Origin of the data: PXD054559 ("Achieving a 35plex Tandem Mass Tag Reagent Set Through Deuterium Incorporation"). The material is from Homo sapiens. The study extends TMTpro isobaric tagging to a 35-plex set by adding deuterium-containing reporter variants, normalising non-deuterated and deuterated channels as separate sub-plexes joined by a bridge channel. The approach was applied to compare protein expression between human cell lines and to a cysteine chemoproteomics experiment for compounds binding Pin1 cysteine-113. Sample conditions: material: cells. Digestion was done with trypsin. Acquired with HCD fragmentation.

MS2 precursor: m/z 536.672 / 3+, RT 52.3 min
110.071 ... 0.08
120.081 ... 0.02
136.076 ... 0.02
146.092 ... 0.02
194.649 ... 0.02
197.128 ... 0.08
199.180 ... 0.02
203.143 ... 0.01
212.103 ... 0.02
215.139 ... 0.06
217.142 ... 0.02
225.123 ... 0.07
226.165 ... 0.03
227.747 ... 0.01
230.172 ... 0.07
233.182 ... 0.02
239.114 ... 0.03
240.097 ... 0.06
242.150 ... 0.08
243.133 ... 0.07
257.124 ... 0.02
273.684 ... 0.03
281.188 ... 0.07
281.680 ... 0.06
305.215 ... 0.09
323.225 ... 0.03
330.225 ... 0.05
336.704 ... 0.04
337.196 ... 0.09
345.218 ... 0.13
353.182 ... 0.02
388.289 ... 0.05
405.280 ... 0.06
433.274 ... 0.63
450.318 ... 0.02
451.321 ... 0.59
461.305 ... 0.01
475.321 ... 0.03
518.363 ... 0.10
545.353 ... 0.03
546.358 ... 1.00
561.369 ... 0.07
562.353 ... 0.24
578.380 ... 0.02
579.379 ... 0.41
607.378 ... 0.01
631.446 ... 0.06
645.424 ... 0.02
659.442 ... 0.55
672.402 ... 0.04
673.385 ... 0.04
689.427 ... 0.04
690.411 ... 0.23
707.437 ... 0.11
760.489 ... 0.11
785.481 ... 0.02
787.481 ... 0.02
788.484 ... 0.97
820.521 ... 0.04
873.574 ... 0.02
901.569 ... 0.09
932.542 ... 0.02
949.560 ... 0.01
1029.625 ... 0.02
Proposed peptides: {"[+304.2071]-QLLELQQK[+304.2071]": "near certain"}
Molecular formula: C60[13C]14H128N14[15N]4O20; From protein: Pre-mRNA cleavage complex 2 protein Pcf11 (PCF11, O94913); Position in protein: 214-221; Species: Homo sapiens; Order taken from the database: none
Fragment matches: 451.321: y1 | 226.165: y1^2 | 579.379: y2 | 707.437: y3 | 820.521: y4 | 949.560: y5 | 433.274: b1 | 546.358: b2 | 659.442: b3 | 788.484: b4 | 901.569: b5 | 1029.625: b6 | 561.369: y2-18 | 562.353: y2-17 | 281.680: y2-17^2 | 689.427: y3-18 | 690.411: y3-17 | 932.542: y5-17 | 405.280: a1 | 518.363: a2 | 631.446: a3 | 760.489: a4 | 873.574: a5 | 215.139: internal LE-28 | 225.123: internal LE-18 | 242.150: internal LQ | 243.133: internal LE | 257.124: internal QQ | 305.215: cleaved tag